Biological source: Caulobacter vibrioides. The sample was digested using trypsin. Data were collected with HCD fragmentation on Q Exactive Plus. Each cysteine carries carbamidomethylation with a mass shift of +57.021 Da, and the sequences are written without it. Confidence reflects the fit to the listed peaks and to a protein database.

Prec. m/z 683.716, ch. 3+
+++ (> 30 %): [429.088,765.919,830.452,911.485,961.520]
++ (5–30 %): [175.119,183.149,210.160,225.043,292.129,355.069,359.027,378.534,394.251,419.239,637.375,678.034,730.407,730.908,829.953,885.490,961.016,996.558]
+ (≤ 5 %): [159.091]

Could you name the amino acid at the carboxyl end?
Arginine, written R.

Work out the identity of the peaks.
  175.119 y1
  210.160 b2-H2O
  292.129 int(YQ)
  394.251 y6²⁺
  419.239 y3
  637.375 y10²⁺
  678.034 parent-NH3³⁺
  730.407 y12²⁺
  730.908 y12²⁺+i
  765.919 y13²⁺
  829.953 y14²⁺
  830.452 y14²⁺+i
  911.485 y15²⁺
  961.016 y16²⁺
  961.520 y16²⁺+i
  996.558 y8-NH3

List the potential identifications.
KVYQAGELFPELRVPFR, probability 0.99

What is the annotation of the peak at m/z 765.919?
It is y13²⁺ at m/z 765.919: the last 13 residues (AGELFPELRVPFR), charge 2+.

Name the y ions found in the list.
y1, y3, y6, y10, y12, y13, y14, y15 and y16.